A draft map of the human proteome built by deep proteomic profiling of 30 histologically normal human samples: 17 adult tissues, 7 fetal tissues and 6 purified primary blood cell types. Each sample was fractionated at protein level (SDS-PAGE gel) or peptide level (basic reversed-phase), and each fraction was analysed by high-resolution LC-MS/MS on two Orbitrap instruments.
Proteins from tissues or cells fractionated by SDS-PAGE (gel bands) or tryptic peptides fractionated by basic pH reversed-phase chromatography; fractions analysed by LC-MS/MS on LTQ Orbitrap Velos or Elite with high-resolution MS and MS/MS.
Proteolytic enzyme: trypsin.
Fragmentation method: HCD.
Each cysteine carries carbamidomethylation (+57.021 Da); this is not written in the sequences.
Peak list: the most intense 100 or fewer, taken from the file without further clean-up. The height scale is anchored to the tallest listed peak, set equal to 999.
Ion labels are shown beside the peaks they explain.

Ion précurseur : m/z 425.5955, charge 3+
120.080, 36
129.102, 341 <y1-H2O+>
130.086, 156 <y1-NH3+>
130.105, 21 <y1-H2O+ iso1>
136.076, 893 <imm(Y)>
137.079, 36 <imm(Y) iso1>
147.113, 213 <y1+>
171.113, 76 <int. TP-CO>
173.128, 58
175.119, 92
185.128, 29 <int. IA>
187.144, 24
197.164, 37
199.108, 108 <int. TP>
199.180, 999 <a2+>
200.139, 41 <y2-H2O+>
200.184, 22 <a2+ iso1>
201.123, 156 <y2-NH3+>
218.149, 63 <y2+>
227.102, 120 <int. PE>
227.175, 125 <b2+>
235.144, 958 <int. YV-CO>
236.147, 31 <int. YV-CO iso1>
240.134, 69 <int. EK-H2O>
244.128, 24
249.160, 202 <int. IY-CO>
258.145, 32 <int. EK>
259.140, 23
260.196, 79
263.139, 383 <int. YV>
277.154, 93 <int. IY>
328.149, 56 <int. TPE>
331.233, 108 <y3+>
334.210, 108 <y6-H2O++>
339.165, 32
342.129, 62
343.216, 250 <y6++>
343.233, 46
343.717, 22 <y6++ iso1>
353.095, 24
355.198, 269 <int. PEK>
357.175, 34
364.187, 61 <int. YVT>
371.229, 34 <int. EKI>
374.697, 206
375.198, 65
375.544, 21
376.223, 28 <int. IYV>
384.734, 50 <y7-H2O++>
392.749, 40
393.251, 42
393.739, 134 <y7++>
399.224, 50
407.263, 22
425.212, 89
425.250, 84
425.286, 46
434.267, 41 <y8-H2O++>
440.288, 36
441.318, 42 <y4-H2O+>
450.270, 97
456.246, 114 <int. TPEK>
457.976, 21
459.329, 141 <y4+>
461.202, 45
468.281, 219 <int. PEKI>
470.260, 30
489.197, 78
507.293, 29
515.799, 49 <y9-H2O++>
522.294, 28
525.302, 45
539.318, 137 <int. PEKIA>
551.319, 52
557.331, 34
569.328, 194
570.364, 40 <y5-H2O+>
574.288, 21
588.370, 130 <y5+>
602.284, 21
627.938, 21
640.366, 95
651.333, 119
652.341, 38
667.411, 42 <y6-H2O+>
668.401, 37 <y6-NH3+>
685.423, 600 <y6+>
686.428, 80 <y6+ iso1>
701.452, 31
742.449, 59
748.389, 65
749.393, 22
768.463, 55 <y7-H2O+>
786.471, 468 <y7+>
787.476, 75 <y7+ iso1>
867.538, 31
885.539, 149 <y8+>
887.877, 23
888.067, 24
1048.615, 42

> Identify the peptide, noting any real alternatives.
LIYVTPEKIAK
Match probability: 99%